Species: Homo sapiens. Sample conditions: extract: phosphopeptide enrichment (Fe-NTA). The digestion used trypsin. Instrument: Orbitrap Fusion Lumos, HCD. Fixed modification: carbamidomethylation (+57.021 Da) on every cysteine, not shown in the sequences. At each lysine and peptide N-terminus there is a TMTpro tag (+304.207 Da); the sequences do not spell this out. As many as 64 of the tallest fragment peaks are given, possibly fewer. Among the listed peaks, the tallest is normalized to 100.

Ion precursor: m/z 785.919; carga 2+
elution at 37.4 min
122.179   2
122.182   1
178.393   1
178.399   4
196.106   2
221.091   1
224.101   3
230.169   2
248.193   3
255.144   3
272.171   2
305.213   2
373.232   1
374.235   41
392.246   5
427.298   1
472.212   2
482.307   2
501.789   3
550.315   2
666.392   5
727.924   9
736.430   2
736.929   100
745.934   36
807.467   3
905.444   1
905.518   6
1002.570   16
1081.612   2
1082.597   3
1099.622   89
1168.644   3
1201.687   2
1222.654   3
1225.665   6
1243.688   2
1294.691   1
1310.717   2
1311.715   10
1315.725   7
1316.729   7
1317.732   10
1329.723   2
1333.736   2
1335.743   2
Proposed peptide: S[Phospho]PPPAAPSPLPR - 0.99
PTMs: phosphorylation on S1; Elemental formula: C62[13C]7H113N16[15N]2O21P; Theoretical neutral mass: 1569.8241 Da; Bond coverage: 6 of 11; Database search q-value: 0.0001; Source protein: B-cell linker protein (BLNK, Q8WV28); Position in protein: 236-247; Organism: Homo sapiens; Precursor neutral mass: 1569.823 Da; Order taken from the database: P4-A6, P7-S8, P9-L10, P11-R12
Ion assignments:
* 255.144 = y2-NH3
* 272.171 = y2
* 305.213 = whole tag
* 472.212 = b1
* 482.307 = y4
* 501.789 = y10 2+
* 550.315 = y11 2+
* 666.392 = y6
* 736.430 = b5-H3PO4
* 736.929 = precursor-H3PO4 2+
* 807.467 = b6-H3PO4
* 905.444 = b6
* 905.518 = y9
* 1002.570 = y10
* 1081.612 = y11-H2O
* 1082.597 = y11-NH3
* 1099.622 = y11
* 1201.687 = b10-H3PO4